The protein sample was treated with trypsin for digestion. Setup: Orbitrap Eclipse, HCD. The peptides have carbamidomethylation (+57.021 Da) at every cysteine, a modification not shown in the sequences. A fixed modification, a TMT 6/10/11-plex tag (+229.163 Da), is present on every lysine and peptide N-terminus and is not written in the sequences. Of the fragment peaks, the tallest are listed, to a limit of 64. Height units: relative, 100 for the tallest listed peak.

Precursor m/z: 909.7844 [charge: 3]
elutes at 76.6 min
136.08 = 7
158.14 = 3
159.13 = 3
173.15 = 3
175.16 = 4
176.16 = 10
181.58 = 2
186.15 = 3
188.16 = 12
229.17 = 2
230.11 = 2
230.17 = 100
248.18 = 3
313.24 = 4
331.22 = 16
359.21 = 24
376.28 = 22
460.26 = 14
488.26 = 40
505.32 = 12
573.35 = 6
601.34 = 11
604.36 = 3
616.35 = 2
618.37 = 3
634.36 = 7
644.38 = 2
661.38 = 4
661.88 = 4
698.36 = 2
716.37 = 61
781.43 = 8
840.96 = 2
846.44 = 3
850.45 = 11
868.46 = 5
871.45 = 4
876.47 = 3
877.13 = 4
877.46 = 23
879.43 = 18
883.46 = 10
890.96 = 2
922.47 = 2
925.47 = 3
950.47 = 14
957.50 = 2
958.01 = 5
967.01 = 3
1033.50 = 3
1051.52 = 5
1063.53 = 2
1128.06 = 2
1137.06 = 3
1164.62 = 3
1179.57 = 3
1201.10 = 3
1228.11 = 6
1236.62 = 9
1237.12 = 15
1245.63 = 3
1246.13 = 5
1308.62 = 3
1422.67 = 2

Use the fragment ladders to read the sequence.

Given a precursor m/z of 909.7844 and a charge of 3+, the neutral mass equals 2726.331 Da.

y ions read from the C-terminal end; the starting point is water plus a proton (19.018):
y1 376.28: +357.26 = K(+229.16)
y2 505.32: +129.04 = E
y3 634.36: +129.04 = E
y4 781.43: +147.07 = F
What is left from the last y ion to MH+: 1945.91 = a stretch that the mass alone does not identify

Starting from a proton (1.007), the b series reads from the N-terminus:
b1 359.21: +358.20 = E with the terminal +229.16
b2 488.26: +129.05 = E
b3 601.34: +113.08 = L/I
b4 716.37: +115.03 = D
b5 879.43: +163.06 = Y
b6 950.47: +71.04 = A
b7 1051.52: +101.05 = T
b8 1179.57: +128.05 = Q
b9 1308.62: +129.05 = E
b10 1422.67: +114.05 = N

Across the two ladders, b 1422.67 to the complement of y 781.43: 524.25 = a stretch that the mass alone does not identify

From these steps alone: EELDYATQEN(524.25 Da)FEEK. Leu and Ile weigh the same, so both are written L.

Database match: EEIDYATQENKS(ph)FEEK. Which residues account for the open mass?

524.25 Da is K(tmt)S(ph), whose residues add up to 524.256.
The peptide's calculated mass is 2726.330 Da.

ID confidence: 0.99
Explained peaks: y_1+ = 376.28, y_2+ = 505.32, y_3+ = 634.36, y_4+ = 781.43, b_1+ = 359.21, b_2+ = 488.26, b_3+ = 601.34, b_4+ = 716.37, b_5+ = 879.43, b_6+ = 950.47, b_7+ = 1051.52, b_8+ = 1179.57, b_9+ = 1308.62, b_10+ = 1422.67, y_3-H2O+ = 616.35, y_5-H3PO4+ = 850.45, y_6-H3PO4++ = 604.36, y_7-H3PO4++ = 661.38, y_12-H3PO4++ = 957.50, b_4-H2O+ = 698.36, b_7-H2O+ = 1033.50, a_1+ = 331.22, a_2+ = 460.26, a_3+ = 573.35, a_6+ = 922.47, p-H3PO4+++ = 877.13, internal TQ = 230.11, imm. Y = 136.08, whole tag = 230.17, y_7-H3PO4++ 13C = 661.88